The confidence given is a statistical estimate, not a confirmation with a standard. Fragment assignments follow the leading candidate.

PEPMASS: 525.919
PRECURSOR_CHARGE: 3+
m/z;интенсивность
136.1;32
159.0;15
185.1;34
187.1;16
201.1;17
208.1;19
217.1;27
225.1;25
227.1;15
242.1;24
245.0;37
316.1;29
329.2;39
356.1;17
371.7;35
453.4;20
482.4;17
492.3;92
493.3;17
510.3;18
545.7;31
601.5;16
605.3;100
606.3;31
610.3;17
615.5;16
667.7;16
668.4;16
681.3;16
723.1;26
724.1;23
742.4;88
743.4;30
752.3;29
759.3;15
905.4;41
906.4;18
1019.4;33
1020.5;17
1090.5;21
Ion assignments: y1 +R(+10.01) = 185.1; y3 +GS = 329.2; y4 +Y = 492.3; y5 +L = 605.3; y6 +H = 742.4; y6^2+ = 371.7; y7 +Y = 905.4; y7^2+ = 453.4; y8 +N = 1019.4; y8^2+ = 510.3; y9 +A = 1090.5; y9^2+ = 545.7; y10^2+ +E = 610.3; y11^2+ +D = 667.7; b2 +LQ = 242.1; y10-H2O^2+ = 601.5; b2-NH3 = 225.1; b10-H2O^2+ = 615.5; Imm-Y = 136.1; y4 M+1 = 493.3; y5 M+1 = 606.3; y6 M+1 = 743.4; y7 M+1 = 906.4; y8 M+1 = 1020.5
Interpretation: LQDEANYHLYGSR(+10.01)
Confidence: 99%
Modifications: a heavy SILAC label on R13; Formula: C62[13C]6H100N16[15N]4O23; Protein: Receptor-interacting serine/threonine-protein kinase 1 (RIPK1, Q13546); Measured neutral mass: 1574.735 Da

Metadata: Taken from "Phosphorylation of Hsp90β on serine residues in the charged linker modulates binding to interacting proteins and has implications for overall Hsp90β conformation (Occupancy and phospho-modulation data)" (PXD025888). This one is from Homo sapiens. The mass spectrometer was Orbitrap Fusion. Fragment masses are of low resolution, good to about 0.5 m/z.